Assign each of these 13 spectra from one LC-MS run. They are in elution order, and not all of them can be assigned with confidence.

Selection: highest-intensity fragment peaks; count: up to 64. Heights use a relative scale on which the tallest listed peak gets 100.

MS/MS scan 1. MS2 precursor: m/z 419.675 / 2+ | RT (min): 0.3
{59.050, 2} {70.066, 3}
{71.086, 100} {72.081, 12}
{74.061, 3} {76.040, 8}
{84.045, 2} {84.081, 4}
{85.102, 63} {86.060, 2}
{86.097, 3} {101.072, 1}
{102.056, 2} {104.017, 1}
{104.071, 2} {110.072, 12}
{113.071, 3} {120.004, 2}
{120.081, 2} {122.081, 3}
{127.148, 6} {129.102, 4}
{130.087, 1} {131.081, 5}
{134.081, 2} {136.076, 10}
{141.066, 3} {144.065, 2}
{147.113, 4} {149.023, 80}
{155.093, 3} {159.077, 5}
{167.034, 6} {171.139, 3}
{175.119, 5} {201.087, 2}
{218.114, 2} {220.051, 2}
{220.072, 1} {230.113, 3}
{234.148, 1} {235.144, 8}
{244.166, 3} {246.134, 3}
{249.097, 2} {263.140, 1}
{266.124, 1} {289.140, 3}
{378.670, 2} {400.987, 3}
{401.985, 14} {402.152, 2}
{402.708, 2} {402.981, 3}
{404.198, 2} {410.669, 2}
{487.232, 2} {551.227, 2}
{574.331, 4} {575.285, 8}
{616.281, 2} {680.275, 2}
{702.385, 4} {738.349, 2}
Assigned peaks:
147.113  y1 +K
244.166  y2 +P
404.198  y3 +C(cam)
551.227  y4 +M(ox)
680.275  y5 +E
159.077  b2 +GT
129.102  y1-H2O
130.087  y1-NH3
487.232  y4-CH4SO
616.281  y5-CH4SO
141.066  b2-H2O
131.081  a2
410.669  prec-H2O++
70.066  imm. P
74.061  imm. T
84.045  imm. E-H2O
84.081  imm. K-NH3
102.056  imm. E
Sequences that fit:
  GTEM(ox)C(cam)PK (very likely, 90%)
PTMs: oxidation on M4 and carbamidomethylation on C5
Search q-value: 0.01
Taxon: Homo sapiens
Order taken from the database: G1-T2

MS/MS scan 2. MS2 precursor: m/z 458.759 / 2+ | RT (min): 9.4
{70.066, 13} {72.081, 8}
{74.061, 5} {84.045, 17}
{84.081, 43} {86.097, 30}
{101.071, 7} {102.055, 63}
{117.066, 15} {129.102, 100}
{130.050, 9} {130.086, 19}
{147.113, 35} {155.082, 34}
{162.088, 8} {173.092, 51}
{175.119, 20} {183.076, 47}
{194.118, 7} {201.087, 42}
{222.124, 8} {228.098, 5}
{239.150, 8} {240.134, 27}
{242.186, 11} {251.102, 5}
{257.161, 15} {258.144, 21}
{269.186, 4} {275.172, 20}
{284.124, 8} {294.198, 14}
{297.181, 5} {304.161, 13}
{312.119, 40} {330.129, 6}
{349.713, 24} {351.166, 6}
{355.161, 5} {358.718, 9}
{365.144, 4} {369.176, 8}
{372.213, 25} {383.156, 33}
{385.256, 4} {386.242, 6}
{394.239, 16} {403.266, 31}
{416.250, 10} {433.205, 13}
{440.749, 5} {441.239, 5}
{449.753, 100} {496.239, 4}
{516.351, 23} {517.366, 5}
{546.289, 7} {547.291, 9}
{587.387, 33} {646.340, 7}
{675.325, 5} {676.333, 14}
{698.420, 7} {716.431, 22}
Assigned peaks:
147.113  y1 +K
275.172  y2 +Q
403.266  y3 +K
516.351  y4 +L
587.387  y5 +A
294.198  y5++
716.431  y6 +E
358.718  y6++
394.239  y7++ +A
201.087  b2 +EA
330.129  b3 +E
129.102  y1-H2O
130.086  y1-NH3
257.161  y2-H2O
258.144  y2-NH3
385.256  y3-H2O
386.242  y3-NH3
698.420  y6-H2O
349.713  y6-H2O++
183.076  b2-H2O
312.119  b3-H2O
383.156  b4-H2O
496.239  b5-H2O
102.055  a1
173.092  a2
449.753  prec-H2O++
242.186  LK internal
84.045  imm. E-H2O
84.081  imm. K-NH3
86.097  imm. L/I
101.071  imm. Q
Sequences that fit:
  EAEALKQK (near certain, 99%)
PTMs: none
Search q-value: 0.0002
Taxon: Homo sapiens
Order taken from the database: none

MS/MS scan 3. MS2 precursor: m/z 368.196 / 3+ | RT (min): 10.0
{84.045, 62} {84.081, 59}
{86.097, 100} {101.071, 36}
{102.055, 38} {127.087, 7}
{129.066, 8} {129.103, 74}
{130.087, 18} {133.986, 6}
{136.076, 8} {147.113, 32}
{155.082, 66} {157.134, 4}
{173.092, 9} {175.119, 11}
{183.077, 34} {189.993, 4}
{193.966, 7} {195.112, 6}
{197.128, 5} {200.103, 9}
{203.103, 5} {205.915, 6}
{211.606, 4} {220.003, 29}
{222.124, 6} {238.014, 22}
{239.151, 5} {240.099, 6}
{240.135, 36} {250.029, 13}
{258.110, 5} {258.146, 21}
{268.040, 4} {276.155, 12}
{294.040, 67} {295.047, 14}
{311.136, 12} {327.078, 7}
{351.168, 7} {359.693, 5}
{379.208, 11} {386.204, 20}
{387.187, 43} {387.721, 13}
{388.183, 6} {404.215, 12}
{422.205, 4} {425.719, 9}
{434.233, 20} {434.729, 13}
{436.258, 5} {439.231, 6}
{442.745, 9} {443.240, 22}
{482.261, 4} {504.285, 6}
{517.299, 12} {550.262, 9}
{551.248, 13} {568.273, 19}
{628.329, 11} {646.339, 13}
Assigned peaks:
147.113  y1 +K
276.155  y2 +E
404.215  y3 +Q
517.299  y4 +L
646.339  y5 +E
387.721  y6++ +K
129.103  y1-H2O
130.087  y1-NH3
258.146  y2-H2O
386.204  y3-H2O
387.187  y3-NH3
628.329  y5-H2O
379.208  y6-NH3++
442.745  y7-H2O++
443.240  y7-NH3++
183.077  b2-H2O
311.136  b3-H2O
439.231  b4-H2O
568.273  b5-H2O
102.055  a1
173.092  a2
84.045  imm. E-H2O
84.081  imm. K-NH3
86.097  imm. L/I
101.071  imm. Q
Sequences that fit:
  EAQKELQEK (near certain, 99%)
PTMs: none
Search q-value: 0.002
Taxon: Homo sapiens
Order taken from the database: E1-Q3

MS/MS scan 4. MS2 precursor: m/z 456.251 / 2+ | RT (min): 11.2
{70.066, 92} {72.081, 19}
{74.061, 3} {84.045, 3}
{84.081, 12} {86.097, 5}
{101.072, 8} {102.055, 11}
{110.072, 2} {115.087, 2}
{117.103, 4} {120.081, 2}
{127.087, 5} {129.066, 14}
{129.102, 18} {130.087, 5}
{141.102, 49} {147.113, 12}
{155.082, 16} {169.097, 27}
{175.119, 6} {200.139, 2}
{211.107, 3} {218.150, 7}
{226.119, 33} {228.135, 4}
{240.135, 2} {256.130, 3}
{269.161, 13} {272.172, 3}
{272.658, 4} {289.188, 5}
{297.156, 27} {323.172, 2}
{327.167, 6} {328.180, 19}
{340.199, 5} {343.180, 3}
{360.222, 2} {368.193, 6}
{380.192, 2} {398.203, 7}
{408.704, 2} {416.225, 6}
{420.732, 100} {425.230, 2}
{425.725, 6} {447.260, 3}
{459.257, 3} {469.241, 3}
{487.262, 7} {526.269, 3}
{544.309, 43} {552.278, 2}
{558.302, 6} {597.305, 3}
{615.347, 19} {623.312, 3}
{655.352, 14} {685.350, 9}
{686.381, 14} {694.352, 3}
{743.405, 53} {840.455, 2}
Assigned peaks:
147.113  y1 +K
218.150  y2 +A
289.188  y3 +A
360.222  y4 +A
447.260  y5 +S
544.309  y6 +P
272.658  y6++
615.347  y7 +A
686.381  y8 +A
743.405  y9 +G
840.455  y10 +P
420.732  y10++
169.097  b2 +AP
226.119  b3 +G
297.156  b4 +A
368.193  b5 +A
552.278  b7 +PS
623.312  b8 +A
694.352  b9 +A
129.102  y1-H2O
130.087  y1-NH3
200.139  y2-H2O
141.102  a2
269.161  a4
340.199  a5
101.072  GA-CO internal
127.087  PG-CO internal
129.066  GA internal
155.082  PG internal
240.135  AAP internal
256.130  APS internal
327.167  AAPS internal
398.203  PSAAA internal
70.066  imm. P
84.081  imm. K-NH3
Sequences that fit:
  APGAAPSAAAK (near certain, 99%)
PTMs: none
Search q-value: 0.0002
Taxon: Homo sapiens
Order taken from the database: none

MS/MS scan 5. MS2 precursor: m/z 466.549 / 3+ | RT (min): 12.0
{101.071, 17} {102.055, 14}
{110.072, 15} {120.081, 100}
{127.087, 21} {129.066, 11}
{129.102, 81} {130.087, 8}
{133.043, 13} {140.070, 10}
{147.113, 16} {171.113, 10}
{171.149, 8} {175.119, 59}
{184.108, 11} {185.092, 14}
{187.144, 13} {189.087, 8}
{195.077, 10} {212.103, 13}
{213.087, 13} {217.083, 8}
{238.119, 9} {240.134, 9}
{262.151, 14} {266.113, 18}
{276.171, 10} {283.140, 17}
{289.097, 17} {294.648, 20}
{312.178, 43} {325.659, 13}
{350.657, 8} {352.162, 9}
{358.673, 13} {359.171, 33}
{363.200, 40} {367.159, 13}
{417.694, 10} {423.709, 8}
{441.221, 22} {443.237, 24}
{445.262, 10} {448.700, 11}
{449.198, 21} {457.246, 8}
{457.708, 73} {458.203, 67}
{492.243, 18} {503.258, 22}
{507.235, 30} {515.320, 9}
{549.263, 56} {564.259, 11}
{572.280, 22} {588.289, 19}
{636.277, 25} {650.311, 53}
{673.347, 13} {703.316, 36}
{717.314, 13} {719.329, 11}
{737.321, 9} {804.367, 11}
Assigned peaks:
175.119  y1 +R
507.235  y4 +NM(ox)A
636.277  y5 +E
737.321  y6 +T
417.694  y7++ +P
276.171  b2 +FK
564.259  b4 +QC(cam)
443.237  y4-CH4SO
572.280  y5-CH4SO
101.071  imm. Q
102.055  imm. E
120.081  imm. F
133.043  imm. C(cam)
Sequences that fit:
  FKQC(cam)PTENM(ox)AR (near certain, 99%)
PTMs: carbamidomethylation on C4 and oxidation on M9
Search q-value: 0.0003
Taxon: Homo sapiens
Order taken from the database: F1-K2, Q3-C4, N8-A10
Likely interfering peptide: QTDFEHR (2+), giving y2 312.178, y3 441.221, y4 588.289, y5 703.316, y6 804.367

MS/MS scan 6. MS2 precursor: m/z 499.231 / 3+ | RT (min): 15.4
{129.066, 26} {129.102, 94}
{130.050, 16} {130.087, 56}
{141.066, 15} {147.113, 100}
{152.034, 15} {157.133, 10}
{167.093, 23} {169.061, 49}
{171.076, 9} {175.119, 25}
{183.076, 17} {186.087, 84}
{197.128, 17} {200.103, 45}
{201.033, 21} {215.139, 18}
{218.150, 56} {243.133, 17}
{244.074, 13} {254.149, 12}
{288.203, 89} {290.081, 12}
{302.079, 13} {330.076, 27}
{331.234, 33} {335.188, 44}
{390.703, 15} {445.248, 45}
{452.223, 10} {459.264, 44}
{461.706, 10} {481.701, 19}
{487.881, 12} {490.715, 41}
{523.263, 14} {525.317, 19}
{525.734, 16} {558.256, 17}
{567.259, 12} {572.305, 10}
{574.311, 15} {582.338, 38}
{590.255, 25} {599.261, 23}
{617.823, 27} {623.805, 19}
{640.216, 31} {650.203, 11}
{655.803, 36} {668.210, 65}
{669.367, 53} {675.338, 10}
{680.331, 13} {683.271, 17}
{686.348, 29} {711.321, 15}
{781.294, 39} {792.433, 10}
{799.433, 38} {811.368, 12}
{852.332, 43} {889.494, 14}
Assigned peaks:
147.113  y1 +K
683.271  y5
811.368  y6 +K
599.261  y9++ +EEQ
655.803  y10++ +I
186.087  b2 +GQ
129.102  y1-H2O
130.087  y1-NH3
461.706  y7-NH3++
525.734  y8-H2O++
567.259  y9-CH4SO++
590.255  y9-H2O++
623.805  y10-CH4SO++
711.321  y11-NH3++
169.061  b2-NH3
Sequences that fit:
  GQIEEQKEM(ox)MEK (toss-up, 50%)
  GQIEEQKEMM(ox)EK (toss-up, 40%)
Taxon: Homo sapiens

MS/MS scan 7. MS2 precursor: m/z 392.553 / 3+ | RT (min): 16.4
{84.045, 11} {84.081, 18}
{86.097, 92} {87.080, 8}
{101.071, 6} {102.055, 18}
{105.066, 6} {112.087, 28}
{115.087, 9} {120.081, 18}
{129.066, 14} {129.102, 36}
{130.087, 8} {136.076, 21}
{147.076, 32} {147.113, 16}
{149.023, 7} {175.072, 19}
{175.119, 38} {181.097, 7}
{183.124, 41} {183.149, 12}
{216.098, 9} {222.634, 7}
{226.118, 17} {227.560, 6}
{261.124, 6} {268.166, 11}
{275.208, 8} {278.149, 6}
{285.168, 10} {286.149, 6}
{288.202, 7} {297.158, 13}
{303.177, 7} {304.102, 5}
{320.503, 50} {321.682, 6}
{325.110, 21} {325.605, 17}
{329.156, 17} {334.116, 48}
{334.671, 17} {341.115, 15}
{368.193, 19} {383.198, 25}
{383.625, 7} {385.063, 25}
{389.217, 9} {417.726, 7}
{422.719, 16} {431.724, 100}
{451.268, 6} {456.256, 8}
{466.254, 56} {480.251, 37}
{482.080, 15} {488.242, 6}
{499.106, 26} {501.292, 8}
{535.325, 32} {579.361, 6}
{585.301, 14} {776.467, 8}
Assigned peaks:
147.113  y1 +K
275.208  y2 +K
535.325  y4 +PY
268.166  y4++
776.467  y7 +AAV
501.292  y9++ +PQ
175.072  b2 +SS
129.102  y1-H2O
130.087  y1-NH3
147.076  a2
84.045  imm. Q-NH3
84.081  imm. K-NH3
101.071  imm. Q
136.076  imm. Y
Sequences that fit:
  SSPQAAVPYKK (very likely, 90%)
PTMs: none
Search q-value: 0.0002
Taxon: Homo sapiens
Order taken from the database: P3-Q4, A5-V7, P8-Y9

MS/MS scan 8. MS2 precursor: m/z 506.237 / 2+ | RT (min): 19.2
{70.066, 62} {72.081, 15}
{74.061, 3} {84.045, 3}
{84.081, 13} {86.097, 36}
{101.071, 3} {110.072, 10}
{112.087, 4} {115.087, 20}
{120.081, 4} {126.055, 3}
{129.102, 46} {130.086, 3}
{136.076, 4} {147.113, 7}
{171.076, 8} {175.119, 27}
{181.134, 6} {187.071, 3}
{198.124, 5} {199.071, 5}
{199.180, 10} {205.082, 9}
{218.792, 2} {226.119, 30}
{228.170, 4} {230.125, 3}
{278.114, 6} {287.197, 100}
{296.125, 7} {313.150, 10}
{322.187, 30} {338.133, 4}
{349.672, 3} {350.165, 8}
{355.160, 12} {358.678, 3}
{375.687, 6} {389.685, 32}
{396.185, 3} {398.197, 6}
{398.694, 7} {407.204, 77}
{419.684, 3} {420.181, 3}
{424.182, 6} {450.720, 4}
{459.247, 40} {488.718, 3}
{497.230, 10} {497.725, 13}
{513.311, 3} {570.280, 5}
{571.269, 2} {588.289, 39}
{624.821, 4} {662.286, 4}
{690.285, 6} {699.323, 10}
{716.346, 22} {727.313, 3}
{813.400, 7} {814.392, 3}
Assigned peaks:
175.119  y1 +R
322.187  y2 +F
459.247  y3 +H
588.289  y4 +E
716.346  y5 +Q
358.678  y5++
813.400  y6 +P
407.204  y6++
450.720  y7++ +S
199.071  b2 +(pyro)-QS
296.125  b3 +P
424.182  b4 +Q
690.285  b6 +EH
570.280  y4-H2O
699.323  y5-NH3
349.672  y5-H2O++
350.165  y5-NH3++
398.197  y6-H2O++
398.694  y6-NH3++
278.114  b3-H2O
84.045  a1
171.076  a2
396.185  a4
662.286  a6
497.230  prec-H2O++
497.725  prec-NH3++
198.124  PQ-CO internal
226.119  PQ internal
313.150  SPQ internal
355.160  PQE internal
70.066  imm. P
101.071  imm. Q
110.072  imm. H
112.087  imm. R-NH3
120.081  imm. F
Sequences that fit:
  (pyro)-QSPQEHFR (near certain, 99%)
PTMs: cyclisation to pyroglutamate on the N-terminus
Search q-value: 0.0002
Taxon: Homo sapiens
Order taken from the database: none

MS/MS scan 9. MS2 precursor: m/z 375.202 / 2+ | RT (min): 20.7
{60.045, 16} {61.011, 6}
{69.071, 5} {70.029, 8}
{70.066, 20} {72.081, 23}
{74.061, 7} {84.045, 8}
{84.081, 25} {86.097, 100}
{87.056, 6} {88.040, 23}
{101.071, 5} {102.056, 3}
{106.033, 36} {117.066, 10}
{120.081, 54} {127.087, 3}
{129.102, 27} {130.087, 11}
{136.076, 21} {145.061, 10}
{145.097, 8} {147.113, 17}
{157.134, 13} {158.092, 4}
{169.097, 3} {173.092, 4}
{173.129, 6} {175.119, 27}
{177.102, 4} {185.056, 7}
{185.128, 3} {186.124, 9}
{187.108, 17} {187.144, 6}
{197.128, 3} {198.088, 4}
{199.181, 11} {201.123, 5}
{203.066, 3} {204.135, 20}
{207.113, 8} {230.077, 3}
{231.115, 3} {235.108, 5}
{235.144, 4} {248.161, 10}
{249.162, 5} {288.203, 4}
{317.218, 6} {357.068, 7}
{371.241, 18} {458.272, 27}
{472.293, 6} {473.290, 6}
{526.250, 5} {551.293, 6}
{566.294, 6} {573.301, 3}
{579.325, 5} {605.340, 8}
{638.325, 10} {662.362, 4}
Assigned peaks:
175.119  y1 +R
371.241  y3 +PV
458.272  y4 +S
605.340  y5 +F
662.362  y6 +G
145.061  b2 +SG
158.092  y1-NH3
60.045  a1
117.066  a2
70.066  imm. P
72.081  imm. V
120.081  imm. F
Sequences that fit:
  SGFSPVR (near certain, 99%)
PTMs: none
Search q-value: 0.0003
Taxon: Homo sapiens
Order taken from the database: P5-V6

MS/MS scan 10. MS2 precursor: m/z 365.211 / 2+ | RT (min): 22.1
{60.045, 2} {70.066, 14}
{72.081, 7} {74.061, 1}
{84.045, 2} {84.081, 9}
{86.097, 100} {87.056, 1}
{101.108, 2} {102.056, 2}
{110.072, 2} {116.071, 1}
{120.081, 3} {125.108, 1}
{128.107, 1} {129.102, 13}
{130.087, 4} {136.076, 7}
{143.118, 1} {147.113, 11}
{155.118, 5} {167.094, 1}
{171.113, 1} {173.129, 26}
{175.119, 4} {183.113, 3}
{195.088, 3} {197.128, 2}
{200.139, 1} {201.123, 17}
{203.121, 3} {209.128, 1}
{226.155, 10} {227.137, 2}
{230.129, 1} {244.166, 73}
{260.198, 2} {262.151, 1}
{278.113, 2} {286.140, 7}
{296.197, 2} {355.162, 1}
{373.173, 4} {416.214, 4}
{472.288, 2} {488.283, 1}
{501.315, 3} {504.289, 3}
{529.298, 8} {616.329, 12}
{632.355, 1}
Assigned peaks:
147.113  y1 +K
244.166  y2 +P
416.214  y4 +GD
529.298  y5 +L
616.329  y6 +S
201.123  b2 +LS
129.102  y1-H2O
130.087  y1-NH3
226.155  y2-H2O
227.137  y2-NH3
183.113  b2-H2O
296.197  b3-H2O
173.129  a2
143.118  LG-CO internal
171.113  LG internal
286.140  LGD internal
373.173  SLGD internal
60.045  imm. S
70.066  imm. P
84.081  imm. K-NH3
86.097  imm. L/I
101.108  imm. K
Sequences that fit:
  LSLGDPK (near certain, 99%)
PTMs: none
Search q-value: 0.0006
Taxon: Homo sapiens
Order taken from the database: G4-D5

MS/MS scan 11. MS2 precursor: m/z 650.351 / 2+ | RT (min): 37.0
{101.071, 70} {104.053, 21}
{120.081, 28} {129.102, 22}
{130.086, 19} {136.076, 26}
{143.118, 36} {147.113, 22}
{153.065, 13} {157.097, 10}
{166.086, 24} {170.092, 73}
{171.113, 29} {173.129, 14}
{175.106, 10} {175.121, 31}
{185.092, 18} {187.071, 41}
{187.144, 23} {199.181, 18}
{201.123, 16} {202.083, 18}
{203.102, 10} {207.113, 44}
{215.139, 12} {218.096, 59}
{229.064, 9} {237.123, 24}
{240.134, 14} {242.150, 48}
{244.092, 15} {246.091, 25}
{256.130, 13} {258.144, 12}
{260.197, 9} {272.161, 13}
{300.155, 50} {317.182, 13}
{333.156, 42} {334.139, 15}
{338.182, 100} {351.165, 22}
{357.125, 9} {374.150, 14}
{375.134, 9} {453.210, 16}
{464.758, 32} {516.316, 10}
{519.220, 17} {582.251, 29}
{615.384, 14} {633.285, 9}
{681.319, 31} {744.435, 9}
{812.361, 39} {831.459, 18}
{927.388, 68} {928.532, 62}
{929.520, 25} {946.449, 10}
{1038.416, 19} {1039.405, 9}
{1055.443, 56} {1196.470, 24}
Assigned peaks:
175.121  y1 +R
516.316  y4 +EVL
615.384  y5 +V
744.435  y6 +E
831.459  y7 +S
464.758  y8++ +P
171.113  b2 +GL
258.144  b3 +S
240.134  b3-H2O
143.118  a2
Sequences that fit:
  GLSNPSEVEVLR (very likely, 90%)
PTMs: none
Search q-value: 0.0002
Taxon: Homo sapiens
Order taken from the database: G1-L2, E9-L11
Likely interfering peptide: NMQDMVEDYR (2+), giving b2 246.091, y2 338.182, b3 374.150, y3 453.210, y4 582.251, y5 681.319, y6 812.361, y7 927.388, y8 1055.443

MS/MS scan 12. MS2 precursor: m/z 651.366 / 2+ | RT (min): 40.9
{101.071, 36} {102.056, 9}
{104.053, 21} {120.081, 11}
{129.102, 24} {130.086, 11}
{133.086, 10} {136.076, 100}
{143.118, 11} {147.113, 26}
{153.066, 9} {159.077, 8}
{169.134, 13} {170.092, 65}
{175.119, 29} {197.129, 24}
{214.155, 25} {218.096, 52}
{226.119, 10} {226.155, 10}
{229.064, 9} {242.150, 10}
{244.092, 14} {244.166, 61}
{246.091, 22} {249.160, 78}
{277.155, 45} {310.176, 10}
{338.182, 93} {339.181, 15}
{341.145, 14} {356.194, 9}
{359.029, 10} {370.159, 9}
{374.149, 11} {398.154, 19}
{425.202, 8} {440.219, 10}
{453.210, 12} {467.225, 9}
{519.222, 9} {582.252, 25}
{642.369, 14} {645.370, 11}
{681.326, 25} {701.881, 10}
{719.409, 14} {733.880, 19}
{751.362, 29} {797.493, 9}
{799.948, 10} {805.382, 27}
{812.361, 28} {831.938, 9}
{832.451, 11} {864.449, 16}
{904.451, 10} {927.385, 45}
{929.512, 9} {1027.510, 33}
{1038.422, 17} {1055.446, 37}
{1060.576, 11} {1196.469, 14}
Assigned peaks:
147.113  y1 +K
244.166  y2 +P
719.409  y6
1060.576  y9 +NQV
242.150  b2 +QL
356.194  b3 +N
129.102  y1-H2O
130.086  y1-NH3
226.155  y2-H2O
929.512  y8-NH3
338.182  b3-H2O
467.225  b4-NH3
101.071  a1
214.155  a2
120.081  imm. F
Sequences that fit:
  QLNQVNFTLPK (near certain, 99%)
PTMs: none
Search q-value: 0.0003
Taxon: Homo sapiens
Order taken from the database: Q1-L2, Q4-V5, N6-L9
Likely interfering peptide: NMQDMVEDYR (2+), giving y1 175.119, b2 246.091, b3 374.149, y3 453.210, y4 582.252, y6 812.361, y7 927.385, y8 1055.446

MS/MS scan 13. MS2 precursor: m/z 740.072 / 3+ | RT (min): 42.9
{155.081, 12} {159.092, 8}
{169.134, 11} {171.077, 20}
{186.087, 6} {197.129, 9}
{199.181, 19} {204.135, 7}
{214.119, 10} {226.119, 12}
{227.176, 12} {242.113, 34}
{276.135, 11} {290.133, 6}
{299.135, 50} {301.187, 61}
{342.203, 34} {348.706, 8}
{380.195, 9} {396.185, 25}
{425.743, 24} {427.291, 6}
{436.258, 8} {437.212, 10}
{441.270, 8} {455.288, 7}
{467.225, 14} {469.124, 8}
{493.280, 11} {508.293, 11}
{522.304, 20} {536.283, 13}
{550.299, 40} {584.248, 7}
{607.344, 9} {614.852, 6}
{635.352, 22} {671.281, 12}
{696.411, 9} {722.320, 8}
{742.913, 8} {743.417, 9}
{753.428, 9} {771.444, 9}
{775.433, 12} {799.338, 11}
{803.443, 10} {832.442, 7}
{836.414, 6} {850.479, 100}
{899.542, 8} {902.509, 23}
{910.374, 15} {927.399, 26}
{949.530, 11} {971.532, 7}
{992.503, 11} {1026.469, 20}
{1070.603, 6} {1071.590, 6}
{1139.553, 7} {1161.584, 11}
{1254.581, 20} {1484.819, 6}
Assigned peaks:
204.135  y2 +GK
301.187  y3 +P
696.411  y8
348.706  y8++
753.428  y9 +G
850.479  y10 +P
425.743  y10++
1484.819  y18
742.913  y18++
171.077  b2 +(ac)-AG
242.113  b3 +A
299.135  b4 +G
396.185  b5 +P
467.225  b6 +A
214.119  a3
155.081  GP internal
169.134  PV-CO internal
186.087  GAG internal
197.129  PV internal
226.119  AGP internal
380.195  PGPGA internal
436.258  PAPGL internal
437.212  PGAGGP internal
493.280  PGLPGA internal
743.417  y18++ iso1
Sequences that fit:
  (ac)-AGAGPAPGLPGAGGPVVPGPGAGIPGK (very likely, 90%)
PTMs: acetylation on the N-terminus
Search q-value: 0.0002
Taxon: Homo sapiens
Order taken from the database: A1-G2, P7-L9, P10-V17, P20-I24, G26-K27
Likely interfering peptide: LLDLVQQSC(cam)NYK (2+), giving b2 227.176, b3 342.203, b4 455.288, y4 584.248, y5 671.281, y6 799.338, y7 927.399, y8 1026.469, y9 1139.553, y10 1254.581

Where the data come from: Material from Homo sapiens was analysed. Experimental condition: treatment: bait: biotinylated LINC00955 RNA probe. Proteins were subjected to digestion with trypsin. Instrument used: Q Exactive HF. Fragmentation used: HCD.